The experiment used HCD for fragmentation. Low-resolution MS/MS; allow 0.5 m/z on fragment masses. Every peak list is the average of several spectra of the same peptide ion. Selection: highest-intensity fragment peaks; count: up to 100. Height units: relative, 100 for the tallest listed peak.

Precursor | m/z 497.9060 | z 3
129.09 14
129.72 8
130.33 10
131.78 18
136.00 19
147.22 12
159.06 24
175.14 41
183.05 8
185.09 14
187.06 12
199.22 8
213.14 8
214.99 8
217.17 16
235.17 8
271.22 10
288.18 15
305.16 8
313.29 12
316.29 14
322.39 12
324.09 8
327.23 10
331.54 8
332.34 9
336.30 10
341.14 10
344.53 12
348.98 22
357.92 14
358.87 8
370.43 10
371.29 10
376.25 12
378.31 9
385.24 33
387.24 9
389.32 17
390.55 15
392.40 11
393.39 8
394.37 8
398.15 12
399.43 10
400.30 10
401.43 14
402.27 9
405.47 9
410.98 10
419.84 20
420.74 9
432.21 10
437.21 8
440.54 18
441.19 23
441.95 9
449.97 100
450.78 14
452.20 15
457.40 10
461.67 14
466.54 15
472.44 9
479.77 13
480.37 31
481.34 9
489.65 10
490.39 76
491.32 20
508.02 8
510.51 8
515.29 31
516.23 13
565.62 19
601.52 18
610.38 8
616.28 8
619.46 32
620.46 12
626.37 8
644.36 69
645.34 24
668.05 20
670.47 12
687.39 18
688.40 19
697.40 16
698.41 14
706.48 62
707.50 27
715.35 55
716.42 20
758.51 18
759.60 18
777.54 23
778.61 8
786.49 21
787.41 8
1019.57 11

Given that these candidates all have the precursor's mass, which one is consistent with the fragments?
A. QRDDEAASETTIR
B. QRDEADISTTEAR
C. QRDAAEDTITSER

A, QRDDEAASETTIR. b and y ions matched: 17 for A, 7 for B and 8 for C.

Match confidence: 0.99
Marked peaks: y1 = 175.14, y2-NH3 = 271.22, y3-H2O = 371.29, y3 = 389.32, b3 = 400.30, y9-H2O 2+ = 480.37, y4 = 490.39, y4 isotope = 491.32, b4 = 515.29, b4 isotope = 516.23, a5 = 616.28, y5 = 619.46, y5 isotope = 620.46, b5-H2O = 626.37, b5 = 644.36, b5 isotope = 645.34, b6-H2O = 697.40, y6 = 706.48, y6 isotope = 707.50, b6 = 715.35, b6 isotope = 716.42, y7 = 777.54, y7 isotope = 778.61, b7 = 786.49, b7 isotope = 787.41